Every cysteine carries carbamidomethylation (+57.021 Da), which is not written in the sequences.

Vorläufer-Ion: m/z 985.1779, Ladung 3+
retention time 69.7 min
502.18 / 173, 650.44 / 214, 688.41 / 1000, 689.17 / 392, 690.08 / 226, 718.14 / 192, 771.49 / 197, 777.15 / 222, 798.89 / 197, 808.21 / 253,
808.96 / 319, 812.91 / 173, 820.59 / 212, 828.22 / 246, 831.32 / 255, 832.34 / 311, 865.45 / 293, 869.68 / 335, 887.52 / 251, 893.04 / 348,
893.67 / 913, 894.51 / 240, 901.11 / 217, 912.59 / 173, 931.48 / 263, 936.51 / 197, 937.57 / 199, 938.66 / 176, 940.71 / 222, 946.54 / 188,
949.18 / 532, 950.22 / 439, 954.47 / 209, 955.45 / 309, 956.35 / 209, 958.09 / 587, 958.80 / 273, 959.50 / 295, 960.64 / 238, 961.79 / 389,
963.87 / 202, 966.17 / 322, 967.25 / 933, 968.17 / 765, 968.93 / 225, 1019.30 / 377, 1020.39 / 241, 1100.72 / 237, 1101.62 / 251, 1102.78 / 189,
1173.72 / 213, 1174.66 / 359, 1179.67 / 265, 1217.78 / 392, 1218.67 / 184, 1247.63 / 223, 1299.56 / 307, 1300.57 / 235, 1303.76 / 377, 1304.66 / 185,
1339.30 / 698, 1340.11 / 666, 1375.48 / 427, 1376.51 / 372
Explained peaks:
| m/z | ion |
|---|---|
| 502.18 | b_5-H2O |
| 650.44 | y_12++ |
| 771.49 | b_14++ |
| 828.22 | b_15++ |
| 869.68 | y_24+++ |
| 958.09 | y_17++ |
| 959.50 | b_18-H2O++ |
| 1100.72 | y_20++ |
| 1217.78 | y_22++ |
| 1299.56 | y_12 |
| 1300.57 | y_12 isotope |
| 1303.76 | y_24++ |
| 1339.30 | y_25++ |
First choice: YLAGDSFTLADLHHLPALHYLTGTQAK
Probability correct: 0.90
Elemental formula: C136H205N35O39
Error: -0.5 ppm
Bond coverage: 7 of 26
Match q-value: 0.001
Observed mass: 2952.512 Da
Stretches of unproven order: Y1-L2, G4-D5, S6-F7, T8-A10, D11-H14, P16-K27

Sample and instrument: The proteins underwent trypsin digestion. Which fragmentation method? CID. Low-resolution MS/MS; allow 0.5 m/z on fragment masses.